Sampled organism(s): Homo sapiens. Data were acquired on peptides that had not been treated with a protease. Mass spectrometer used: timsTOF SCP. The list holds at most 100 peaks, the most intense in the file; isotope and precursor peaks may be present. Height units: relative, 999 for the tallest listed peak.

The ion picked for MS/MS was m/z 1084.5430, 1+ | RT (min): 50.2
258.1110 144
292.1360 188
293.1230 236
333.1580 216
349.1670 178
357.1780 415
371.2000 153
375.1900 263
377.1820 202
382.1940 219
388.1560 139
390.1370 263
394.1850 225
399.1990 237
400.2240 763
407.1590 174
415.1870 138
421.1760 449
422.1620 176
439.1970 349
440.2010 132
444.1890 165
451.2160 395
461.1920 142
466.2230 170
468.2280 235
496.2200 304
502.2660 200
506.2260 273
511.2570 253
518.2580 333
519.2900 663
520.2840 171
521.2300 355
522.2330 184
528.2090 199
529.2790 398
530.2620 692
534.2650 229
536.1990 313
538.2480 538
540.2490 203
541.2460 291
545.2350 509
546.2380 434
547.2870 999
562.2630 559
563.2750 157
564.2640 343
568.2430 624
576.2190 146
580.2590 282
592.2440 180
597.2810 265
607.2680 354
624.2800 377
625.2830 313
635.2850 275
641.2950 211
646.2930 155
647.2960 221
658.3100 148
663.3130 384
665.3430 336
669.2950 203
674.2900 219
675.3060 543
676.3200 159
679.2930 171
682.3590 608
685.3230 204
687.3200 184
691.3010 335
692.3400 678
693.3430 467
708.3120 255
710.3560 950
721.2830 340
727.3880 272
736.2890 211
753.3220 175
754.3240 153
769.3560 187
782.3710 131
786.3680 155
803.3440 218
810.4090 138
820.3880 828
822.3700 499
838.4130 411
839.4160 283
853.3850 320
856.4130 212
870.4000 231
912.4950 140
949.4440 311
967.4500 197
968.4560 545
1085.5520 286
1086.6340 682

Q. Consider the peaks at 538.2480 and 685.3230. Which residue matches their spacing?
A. Gap of 147.0750 observed, consistent with residue mass 147.0684 for phenylalanine (F).

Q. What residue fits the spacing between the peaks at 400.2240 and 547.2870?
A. The gap equals 147.0630 and corresponds to phenylalanine (F), which has a residue mass of 147.0684.

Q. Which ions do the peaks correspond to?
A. 375.19 -> y3 | 538.25 -> y4 | 685.32 -> y5 | 870.40 -> y7 | 400.22 -> b4 | 547.29 -> b5 | 710.36 -> b6 | 838.41 -> b7 | 967.45 -> b8 | 357.18 -> y3-H2O | 521.23 -> y4-NH3 | 853.39 -> y7-NH3 | 529.28 -> b5-H2O | 530.26 -> b5-NH3 | 692.34 -> b6-H2O | 820.39 -> b7-H2O | 949.44 -> b8-H2O | 519.29 -> a5 | 682.36 -> a6 | 810.41 -> a7 | 333.16 -> GQF internal | 421.18 -> YQE internal | 439.20 -> QFY internal | 496.22 -> GQFY internal | 568.24 -> FYQE internal | 440.20 -> QFY internal M+1 | 522.23 -> y4-NH3 M+1 | 693.34 -> b6-H2O M+1 | 839.42 -> b7 M+1

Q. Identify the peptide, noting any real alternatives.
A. TLGQFYQEV (99%)

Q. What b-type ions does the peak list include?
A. b4, b5, b6, b7 and b8.

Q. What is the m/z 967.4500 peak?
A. Peak at m/z 967.4500, assigned b8: the first 8 residues (TLGQFYQE), charge 1+.